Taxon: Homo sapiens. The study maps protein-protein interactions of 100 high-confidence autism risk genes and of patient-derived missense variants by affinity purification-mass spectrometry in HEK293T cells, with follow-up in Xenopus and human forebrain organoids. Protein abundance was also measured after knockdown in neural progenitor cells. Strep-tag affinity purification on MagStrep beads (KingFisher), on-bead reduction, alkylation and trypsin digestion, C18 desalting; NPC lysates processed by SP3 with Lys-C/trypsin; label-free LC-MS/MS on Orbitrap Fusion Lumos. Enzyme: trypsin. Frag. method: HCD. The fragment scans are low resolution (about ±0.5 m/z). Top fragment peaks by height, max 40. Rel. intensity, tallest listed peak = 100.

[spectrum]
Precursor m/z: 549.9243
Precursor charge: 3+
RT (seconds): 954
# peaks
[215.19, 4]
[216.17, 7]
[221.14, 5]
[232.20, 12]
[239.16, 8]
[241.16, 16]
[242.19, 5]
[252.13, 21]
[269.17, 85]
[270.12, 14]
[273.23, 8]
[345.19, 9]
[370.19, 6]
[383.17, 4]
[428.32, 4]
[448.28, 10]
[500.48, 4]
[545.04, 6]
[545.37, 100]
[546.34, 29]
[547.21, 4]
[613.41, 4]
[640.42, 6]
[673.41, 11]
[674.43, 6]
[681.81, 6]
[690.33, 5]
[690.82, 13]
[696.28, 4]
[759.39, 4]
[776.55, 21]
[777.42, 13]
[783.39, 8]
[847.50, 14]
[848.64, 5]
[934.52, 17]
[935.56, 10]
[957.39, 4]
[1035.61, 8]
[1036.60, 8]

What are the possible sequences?
1. MHTGGETSACKPSSVR [confident, 99%]

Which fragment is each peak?
a(2) 241.16; b(2)-17 252.13; b(2) 269.17; y(5)(2+) 273.23; b(3) 370.19; y(4) 448.28; y(5) 545.37; y(5) 13C 546.34; b(6) 613.41; y(6) 673.41; y(6) 13C 674.43; y(14)(2+) 690.82; b(7)-18 696.28; y(7) 776.55; y(7) 13C 777.42; b(8)-18 783.39; y(8) 847.50; y(8) 13C 848.64; y(9) 934.52; y(9) 13C 935.56; b(10)-18 957.39; y(10) 1035.61

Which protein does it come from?
Dual specificity tyrosine-phosphorylation-regulated kinase 1A (DYRK1A, Q13627), residues 1 to 16.

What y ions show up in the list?
y4, y5, y6, y7, y8, y9, y10 and y14.

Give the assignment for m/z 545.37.
The peak at m/z 545.37 is assigned to y(5), which represents the last 5 residues (PSSVR), charge 1+.

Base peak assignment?
Assignment for m/z 545.37: y(5), i.e. the last 5 residues (PSSVR), charge 1+.